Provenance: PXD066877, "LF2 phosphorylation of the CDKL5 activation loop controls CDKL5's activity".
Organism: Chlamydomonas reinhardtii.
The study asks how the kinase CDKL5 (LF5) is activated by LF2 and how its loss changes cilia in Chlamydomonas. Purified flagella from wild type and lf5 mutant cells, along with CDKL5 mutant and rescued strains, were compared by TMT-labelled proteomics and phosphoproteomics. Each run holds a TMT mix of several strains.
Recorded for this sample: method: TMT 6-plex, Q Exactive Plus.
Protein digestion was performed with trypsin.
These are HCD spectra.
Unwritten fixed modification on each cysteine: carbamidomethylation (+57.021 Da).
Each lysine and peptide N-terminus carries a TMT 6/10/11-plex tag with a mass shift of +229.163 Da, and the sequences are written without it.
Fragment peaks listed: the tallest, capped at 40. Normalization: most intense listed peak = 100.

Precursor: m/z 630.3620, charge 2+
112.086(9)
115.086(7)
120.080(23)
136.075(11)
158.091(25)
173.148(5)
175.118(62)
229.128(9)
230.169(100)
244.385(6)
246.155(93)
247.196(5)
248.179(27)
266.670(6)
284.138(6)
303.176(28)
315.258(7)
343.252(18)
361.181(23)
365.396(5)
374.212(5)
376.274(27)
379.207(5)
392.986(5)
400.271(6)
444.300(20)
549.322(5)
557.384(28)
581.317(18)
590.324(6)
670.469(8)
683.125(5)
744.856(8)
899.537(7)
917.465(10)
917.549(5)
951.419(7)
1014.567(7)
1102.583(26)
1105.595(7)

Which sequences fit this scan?
LTLINDDAR (confident)

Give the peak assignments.
112.086 is imm R-NH3 | 158.091 is y_1-NH3 | 175.118 is y_1 | 229.128 is y_2-NH3 | 230.169 is cleaved tag | 246.155 is y_2 | 315.258 is a_1 | 343.252 is b_1 | 361.181 is y_3 | 444.300 is b_2 | 557.384 is b_3 | 670.469 is b_4 | 899.537 is b_6 | 917.465 is y_8 | 1014.567 is b_7

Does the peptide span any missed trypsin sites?
Zero.

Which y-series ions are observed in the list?
y1, y2, y3 and y8.

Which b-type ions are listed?
b1, b2, b3, b4, b6 and b7.

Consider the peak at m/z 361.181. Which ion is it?
m/z 361.181, ion y_3, the last 3 residues (DAR), charge 1+.